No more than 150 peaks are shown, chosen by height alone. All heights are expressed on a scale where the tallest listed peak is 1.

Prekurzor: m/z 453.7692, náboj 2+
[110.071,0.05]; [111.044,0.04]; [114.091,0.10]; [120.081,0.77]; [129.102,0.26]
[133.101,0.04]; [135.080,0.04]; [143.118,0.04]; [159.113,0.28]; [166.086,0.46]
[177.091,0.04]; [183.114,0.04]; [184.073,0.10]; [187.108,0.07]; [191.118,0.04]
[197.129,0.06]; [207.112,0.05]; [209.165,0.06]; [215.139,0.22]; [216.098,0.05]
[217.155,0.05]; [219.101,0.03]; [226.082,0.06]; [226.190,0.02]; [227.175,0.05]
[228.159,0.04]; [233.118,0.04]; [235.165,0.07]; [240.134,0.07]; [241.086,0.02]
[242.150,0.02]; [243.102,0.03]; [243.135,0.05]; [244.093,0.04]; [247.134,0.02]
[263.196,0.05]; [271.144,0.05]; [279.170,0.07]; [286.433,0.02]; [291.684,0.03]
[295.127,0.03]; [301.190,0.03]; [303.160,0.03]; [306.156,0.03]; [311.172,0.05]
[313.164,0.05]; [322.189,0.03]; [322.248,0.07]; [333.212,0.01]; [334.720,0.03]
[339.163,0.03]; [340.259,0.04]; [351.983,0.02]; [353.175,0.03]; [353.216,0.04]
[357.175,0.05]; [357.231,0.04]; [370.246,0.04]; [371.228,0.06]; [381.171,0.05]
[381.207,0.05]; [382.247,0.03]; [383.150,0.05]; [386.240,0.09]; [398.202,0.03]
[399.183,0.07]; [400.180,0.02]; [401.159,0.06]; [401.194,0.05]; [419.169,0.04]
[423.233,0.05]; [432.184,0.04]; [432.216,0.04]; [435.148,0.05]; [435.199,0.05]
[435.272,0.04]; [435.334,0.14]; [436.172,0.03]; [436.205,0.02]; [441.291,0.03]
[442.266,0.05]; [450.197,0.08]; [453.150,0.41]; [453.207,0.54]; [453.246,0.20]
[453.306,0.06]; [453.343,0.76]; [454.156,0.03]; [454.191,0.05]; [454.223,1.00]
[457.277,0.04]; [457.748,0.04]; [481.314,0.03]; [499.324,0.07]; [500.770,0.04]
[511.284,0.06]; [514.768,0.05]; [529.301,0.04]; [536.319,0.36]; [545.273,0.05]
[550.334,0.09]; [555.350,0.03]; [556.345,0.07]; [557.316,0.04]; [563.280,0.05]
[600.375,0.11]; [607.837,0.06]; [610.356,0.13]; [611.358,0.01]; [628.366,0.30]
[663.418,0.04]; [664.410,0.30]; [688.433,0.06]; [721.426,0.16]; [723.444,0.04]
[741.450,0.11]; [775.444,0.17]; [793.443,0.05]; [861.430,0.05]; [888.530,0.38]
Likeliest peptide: LEKASVLF [near certain]
Calculated mass: 905.5222 Da; Share of listed intensity explained: 26%; Bond coverage: 7 of 7; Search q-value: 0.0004; Observed mass: 905.524 Da; Residues whose order the peaks leave open: none
Explained peaks: imm. F at 120.081 | y1 at 166.086 | a2 at 215.139 | b2 at 243.135 | y2 at 279.170 | b3-18 at 353.216 | b3 at 371.228 | internal KASV at 386.240 | b4 at 442.266 | b5-18 at 511.284 | b5 at 529.301 | a6 at 600.375 | b6-18 at 610.356 | b6-18+i at 611.358 | b6 at 628.366 | y6 at 664.410 | b7-18 at 723.444 | b7 at 741.450 | y7 at 793.443

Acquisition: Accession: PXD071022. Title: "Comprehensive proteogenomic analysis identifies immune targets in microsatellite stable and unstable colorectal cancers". Sampled organism(s): Homo sapiens. Sample conditions: material: primary tumor tissue (large intestine); clinical group: colorectal adenocarcinoma; extract: HLA class I peptides (W6/32 immunoprecipitation). The peptides under study were measured in the absence of a protease digestion step. MS/MS acquired on Orbitrap Ascend.